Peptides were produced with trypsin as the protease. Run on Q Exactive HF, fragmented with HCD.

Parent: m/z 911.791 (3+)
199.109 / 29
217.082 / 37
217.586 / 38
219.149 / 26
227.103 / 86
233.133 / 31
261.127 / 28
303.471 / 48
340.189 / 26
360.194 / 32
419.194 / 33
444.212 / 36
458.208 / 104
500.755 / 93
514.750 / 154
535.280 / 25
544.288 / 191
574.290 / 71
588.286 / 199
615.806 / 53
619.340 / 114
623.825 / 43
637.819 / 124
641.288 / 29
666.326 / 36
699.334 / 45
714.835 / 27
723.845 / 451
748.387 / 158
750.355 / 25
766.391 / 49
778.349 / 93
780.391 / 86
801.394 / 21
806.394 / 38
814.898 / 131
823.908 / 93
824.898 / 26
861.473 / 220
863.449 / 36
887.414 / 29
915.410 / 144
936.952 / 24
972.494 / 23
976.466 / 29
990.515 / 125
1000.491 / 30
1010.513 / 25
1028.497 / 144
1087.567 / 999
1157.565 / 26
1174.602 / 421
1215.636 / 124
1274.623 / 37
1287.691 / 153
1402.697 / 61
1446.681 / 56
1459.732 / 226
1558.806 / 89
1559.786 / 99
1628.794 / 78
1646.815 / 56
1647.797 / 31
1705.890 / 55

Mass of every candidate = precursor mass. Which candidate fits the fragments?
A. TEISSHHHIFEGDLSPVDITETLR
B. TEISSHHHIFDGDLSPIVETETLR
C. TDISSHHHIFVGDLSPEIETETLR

Candidate C.

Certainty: 99%
Ions assigned: PE-28 internal = 199.109, b2 = 217.082, PE internal = 227.103, PEI internal = 340.189, FVGD internal = 419.194, b8(2+) = 458.208, b9(2+) = 514.750, y9-18(2+) = 535.280, y9(2+) = 544.288, b10(2+) = 588.286, y5 = 619.340, b11(2+) = 637.819, b6 = 641.288, b12(2+) = 666.326, b13-18(2+) = 714.835, b13(2+) = 723.845, y6 = 748.387, a7 = 750.355, b7 = 778.349, b14(2+) = 780.391, b15-18(2+) = 814.898, b15(2+) = 823.908, y7 = 861.473, a8 = 887.414, b8 = 915.410, b17(2+) = 936.952, y8-18 = 972.494, y8 = 990.515, b9 = 1028.497, y9 = 1087.567, b10-18 = 1157.565, y10 = 1174.602, b11 = 1274.623, y11 = 1287.691, y12 = 1402.697, b13 = 1446.681, y13 = 1459.732, y14 = 1558.806, b14 = 1559.786, b15-18 = 1628.794, b15 = 1646.815, y15 = 1705.890